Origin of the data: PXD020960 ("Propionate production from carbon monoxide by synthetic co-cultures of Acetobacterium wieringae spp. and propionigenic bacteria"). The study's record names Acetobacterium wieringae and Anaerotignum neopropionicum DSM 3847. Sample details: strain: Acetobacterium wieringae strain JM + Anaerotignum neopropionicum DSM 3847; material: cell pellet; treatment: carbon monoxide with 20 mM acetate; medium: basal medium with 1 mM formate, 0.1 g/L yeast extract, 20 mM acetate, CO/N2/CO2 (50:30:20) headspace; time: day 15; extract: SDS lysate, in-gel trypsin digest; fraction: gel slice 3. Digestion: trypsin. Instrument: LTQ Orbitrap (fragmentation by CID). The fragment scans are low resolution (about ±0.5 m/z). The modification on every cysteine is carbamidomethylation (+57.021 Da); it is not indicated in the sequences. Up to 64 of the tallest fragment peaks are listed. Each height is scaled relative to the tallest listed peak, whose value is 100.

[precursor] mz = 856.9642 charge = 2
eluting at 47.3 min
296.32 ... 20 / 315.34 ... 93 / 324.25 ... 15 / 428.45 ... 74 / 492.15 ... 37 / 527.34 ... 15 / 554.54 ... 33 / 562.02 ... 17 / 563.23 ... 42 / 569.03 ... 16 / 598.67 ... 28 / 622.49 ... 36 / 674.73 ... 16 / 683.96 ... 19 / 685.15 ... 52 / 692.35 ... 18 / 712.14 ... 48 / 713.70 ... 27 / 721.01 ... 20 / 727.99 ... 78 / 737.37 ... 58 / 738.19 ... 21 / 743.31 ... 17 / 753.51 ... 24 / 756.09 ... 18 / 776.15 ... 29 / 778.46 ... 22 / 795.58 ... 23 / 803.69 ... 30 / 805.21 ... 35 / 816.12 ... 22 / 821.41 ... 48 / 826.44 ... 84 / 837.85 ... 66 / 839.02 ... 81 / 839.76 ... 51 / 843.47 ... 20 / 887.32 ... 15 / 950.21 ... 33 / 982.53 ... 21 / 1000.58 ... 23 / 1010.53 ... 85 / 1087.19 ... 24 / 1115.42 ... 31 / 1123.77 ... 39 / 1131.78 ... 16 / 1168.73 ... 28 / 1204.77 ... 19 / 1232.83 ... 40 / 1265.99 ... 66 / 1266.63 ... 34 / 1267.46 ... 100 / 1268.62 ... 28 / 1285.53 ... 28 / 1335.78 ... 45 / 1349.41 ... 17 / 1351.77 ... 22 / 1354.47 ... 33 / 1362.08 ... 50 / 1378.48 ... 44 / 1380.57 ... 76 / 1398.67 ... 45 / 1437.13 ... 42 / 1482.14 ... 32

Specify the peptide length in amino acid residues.
16 residues long.

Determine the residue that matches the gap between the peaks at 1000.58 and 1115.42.
The peaks are 114.84 apart, matching aspartate (D) with residue mass 115.03.

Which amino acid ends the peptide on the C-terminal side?
That is lysine (K).

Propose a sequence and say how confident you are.
EM(ox)TPDIALLDAVIPAK
Confidence in the match: high, 99%

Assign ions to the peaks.
315.34: y3
428.45: y4
527.34: y5
826.44: y8
887.32: b8
982.53: b9-H2O
1000.58: b9
1010.53: y10
1115.42: b10
1123.77: y11
1285.53: b12
1335.78: y13
1398.67: b13
1437.13: y14

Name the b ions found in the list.
b8, b9, b10, b12 and b13.